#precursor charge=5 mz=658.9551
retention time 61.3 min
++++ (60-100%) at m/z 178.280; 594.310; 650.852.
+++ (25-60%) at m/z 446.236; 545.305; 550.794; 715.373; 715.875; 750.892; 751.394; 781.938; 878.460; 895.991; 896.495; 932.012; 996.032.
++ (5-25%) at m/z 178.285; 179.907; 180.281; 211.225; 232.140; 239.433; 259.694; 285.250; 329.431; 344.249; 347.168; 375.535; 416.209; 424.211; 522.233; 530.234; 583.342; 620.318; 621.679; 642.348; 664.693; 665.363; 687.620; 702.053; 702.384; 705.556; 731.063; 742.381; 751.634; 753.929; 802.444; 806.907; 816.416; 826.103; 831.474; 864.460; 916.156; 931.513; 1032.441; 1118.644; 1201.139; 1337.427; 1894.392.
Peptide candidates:
#1 KFTEPVIQALHQLGVEAELSGRNDIVVDGR | 90%
Theoretical neutral mass: 3289.7419 Da
Mass error: -0.8 ppm
Bonds covered: 14 of 29
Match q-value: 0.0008
Protein: Lipoate-protein ligase LplJ (lplJ, O07608)
Taxon: Bacillus subtilis
Residues whose order the peaks leave open: K1-V6, Q8-G14, G21-D24, G29-R30
Interpreted peaks: y2 = 232.140, y3 = 347.168, y4 = 446.236, y5 = 545.305, y10++ = 550.794, y11++ = 594.310, y12++ = 650.852, b19+++ = 702.053, b6 = 702.384, y13++ = 715.373, y13++ isotope = 715.875, b20+++ = 731.063, y14-NH3++ = 742.381, y14++ = 750.892, y14++ isotope = 751.394, b14++ = 781.938, y15-NH3++ = 806.907, y23+++ = 826.103, b15++ = 831.474, b24+++ = 878.460, b16++ = 895.991, b16++ isotope = 896.495, b25+++ = 916.156, b17++ = 931.513, b17++ isotope = 932.012, b18++ = 996.032

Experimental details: Species: Bacillus subtilis subsp. subtilis str. 168. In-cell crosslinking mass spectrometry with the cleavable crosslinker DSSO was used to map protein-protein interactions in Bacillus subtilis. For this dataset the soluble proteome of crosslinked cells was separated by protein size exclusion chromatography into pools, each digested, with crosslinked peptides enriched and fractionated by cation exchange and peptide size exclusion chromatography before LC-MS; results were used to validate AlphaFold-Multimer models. Conditions of this sample: strain: 168; material: cells, soluble proteome; treatment: in-cell crosslinking with DSSO; extract: crosslinked peptides enriched by cation exchange and size exclusion chromatography. The enzyme used for digestion was trypsin. Data acquired on Orbitrap Fusion Lumos.